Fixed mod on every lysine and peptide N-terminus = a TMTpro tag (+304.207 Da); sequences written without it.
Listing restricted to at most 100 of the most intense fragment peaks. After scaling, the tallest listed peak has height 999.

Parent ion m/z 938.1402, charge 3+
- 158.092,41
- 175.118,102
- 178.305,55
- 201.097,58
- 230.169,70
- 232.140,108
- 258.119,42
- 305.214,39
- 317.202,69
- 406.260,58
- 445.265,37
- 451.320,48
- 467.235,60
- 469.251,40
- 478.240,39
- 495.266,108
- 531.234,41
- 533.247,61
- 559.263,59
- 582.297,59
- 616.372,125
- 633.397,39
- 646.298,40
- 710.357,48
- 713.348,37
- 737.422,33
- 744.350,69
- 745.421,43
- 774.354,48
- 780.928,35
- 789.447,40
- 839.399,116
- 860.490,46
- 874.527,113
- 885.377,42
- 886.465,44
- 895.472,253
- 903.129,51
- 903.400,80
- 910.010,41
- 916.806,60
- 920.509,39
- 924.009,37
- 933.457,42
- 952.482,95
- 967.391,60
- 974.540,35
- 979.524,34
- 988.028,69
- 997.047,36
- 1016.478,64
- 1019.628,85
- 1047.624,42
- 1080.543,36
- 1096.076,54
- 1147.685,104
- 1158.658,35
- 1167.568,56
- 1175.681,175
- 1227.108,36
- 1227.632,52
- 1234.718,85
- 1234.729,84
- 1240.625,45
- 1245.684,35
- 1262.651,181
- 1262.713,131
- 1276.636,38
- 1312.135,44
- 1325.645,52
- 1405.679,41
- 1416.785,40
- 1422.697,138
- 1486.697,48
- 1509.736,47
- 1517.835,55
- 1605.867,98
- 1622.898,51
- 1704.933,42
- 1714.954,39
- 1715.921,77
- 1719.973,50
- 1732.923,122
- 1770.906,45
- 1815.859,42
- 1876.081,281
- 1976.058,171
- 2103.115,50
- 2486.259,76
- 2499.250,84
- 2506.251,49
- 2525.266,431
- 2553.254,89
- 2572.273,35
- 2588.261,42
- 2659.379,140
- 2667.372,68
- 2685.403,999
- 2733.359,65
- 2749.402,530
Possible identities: {"TARPFGIQSPGTSQIEQSPM[Oxidation]M[Oxidation]GR": "very strong, 99%"}
Modified residues: oxidation on M20 and oxidation on M21
Molecular formula: C112[13C]7H195N33[15N]2O39S2
Calculated monoisotopic mass: 2811.3968 Da
Error: +0.7 ppm
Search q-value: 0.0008
Protein match: Synaptopodin (Synpo, Q8CC35)
Organism: Mus musculus
Precursor neutral mass: 2811.399 Da
Assignments: 158.092 -> y1-NH3 | 175.118 -> y1 | 232.140 -> y2 | 305.214 -> intact tag | 317.202 -> b3^2+ | 406.260 -> b1 | 559.263 -> y5-CH4SO | 616.372 -> b3-NH3 | 633.397 -> b3 | 646.298 -> y6-CH4SO | 774.354 -> y7-CH4SO | 860.490 -> b5-NH3 | 903.400 -> y8-CH4SO | 916.806 -> prec-CH4SO^3+ | 967.391 -> y8 | 979.524 -> b16-NH3^2+ | 988.028 -> b16^2+ | 1016.478 -> y9-CH4SO | 1019.628 -> a7 | 1047.624 -> b7 | 1147.685 -> a8 | 1158.658 -> b8-NH3 | 1175.681 -> b8 | 1234.718 -> a9 | 1245.684 -> b9-NH3 | 1262.713 -> b9 | 1416.785 -> b11 | 1486.697 -> y14-CH4SO | 1517.835 -> b12 | 1704.933 -> a14 | 1732.923 -> b14 | 2103.115 -> b17

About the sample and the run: Sample origin: Mus musculus. Recorded for this sample: strain: C57BL/6J; genotype: wild type; mixed in run: ages 6, 15, 24 and 30 months. The digest was prepared with trypsin. The spectra were recorded on Orbitrap Fusion Lumos.